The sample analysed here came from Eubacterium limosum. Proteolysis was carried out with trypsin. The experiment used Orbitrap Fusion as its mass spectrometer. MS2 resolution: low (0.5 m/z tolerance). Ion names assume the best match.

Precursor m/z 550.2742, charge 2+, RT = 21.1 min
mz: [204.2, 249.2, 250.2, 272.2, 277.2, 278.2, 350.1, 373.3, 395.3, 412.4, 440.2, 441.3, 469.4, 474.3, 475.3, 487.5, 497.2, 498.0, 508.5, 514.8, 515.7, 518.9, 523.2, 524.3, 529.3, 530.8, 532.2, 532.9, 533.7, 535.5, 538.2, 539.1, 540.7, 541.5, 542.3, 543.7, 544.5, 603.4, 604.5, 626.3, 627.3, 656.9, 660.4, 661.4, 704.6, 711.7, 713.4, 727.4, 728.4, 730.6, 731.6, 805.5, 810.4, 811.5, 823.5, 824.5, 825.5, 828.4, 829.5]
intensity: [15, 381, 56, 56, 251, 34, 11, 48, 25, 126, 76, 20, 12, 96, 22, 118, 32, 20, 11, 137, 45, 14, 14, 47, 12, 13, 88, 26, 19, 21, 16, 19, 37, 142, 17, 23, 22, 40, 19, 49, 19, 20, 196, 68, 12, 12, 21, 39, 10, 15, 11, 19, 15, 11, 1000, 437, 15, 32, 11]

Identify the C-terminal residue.
Arginine, symbol R.

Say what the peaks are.
272.2 is y2; 373.3 is y3; 474.3 is y4; 603.4 is y5; 660.4 is y6; 823.5 is y7; 277.2 is b2; 440.2 is b3; 497.2 is b4; 626.3 is b5; 727.4 is b6; 828.4 is b7; 249.2 is a2; 412.4 is y7++ or a3; 541.5 is prec-H2O++; 441.3 is b3 iso1; 475.3 is y4 iso1; 604.5 is y5 iso1; 627.3 is b5 iso1; 661.4 is y6 iso1; 728.4 is b6 iso1; 824.5 is y7 iso1; 829.5 is b7 iso1

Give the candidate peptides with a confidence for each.
YIYGETTPR
Posterior probability: 0.99

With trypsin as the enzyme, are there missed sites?
None present.

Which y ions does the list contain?
y2, y3, y4, y5, y6 and y7.

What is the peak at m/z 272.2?
The peak at m/z 272.2 is assigned to y2, which represents the last 2 residues (PR), charge 1+.